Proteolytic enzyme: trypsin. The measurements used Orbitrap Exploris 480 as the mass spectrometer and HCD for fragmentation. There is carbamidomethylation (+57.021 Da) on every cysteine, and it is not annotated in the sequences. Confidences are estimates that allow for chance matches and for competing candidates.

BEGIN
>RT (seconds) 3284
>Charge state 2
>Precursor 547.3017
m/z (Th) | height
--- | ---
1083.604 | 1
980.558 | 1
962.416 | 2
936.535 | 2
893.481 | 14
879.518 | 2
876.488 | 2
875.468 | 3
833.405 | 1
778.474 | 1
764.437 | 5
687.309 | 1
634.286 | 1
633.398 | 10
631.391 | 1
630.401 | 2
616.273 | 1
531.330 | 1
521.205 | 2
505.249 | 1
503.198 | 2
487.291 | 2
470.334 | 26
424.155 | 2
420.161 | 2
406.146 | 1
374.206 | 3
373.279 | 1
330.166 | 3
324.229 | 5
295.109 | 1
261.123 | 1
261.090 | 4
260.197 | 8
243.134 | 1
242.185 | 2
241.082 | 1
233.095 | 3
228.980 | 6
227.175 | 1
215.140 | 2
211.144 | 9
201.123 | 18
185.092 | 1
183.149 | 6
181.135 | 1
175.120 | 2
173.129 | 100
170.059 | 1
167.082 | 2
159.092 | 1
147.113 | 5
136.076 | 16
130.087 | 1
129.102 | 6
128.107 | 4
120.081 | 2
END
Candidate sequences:
#1 SIEMYPLLK: strong, 95%
#2 SLEMYPLLK: very weak, 5%
I/L variants: identical fragment masses.
Monoisotopic mass: 1092.5889 Da
Error: -0.1 ppm
Share of listed intensity explained: 85%
Observed mass: 1092.589 Da
Fragment assignments (best match): y1-H2O at 129.10; y1-NH3 at 130.09; immonium Y at 136.08; y1 at 147.11; a2 at 173.13; int. PL-CO at 183.15; b2 at 201.12; int. PL at 211.14; int. IE-CO at 215.14; int. LL at 227.18; int. EM-CO at 233.10; y2-H2O at 242.19; int. IE at 243.13; y2 at 260.20; int. EM at 261.09; int. YP at 261.12; int. MY at 295.11; int. PLL at 324.23; b3 at 330.17; y3 at 373.28; y6-NH3(2+) at 374.21; int. EMY-H2O at 406.15; int. EMY at 424.16; y4 at 470.33; int. YPLL at 487.29; int. MYPL at 505.25; int. EMYP at 521.21; y5 at 633.40; y6 at 764.44; y7-H2O at 875.47; y7 at 893.48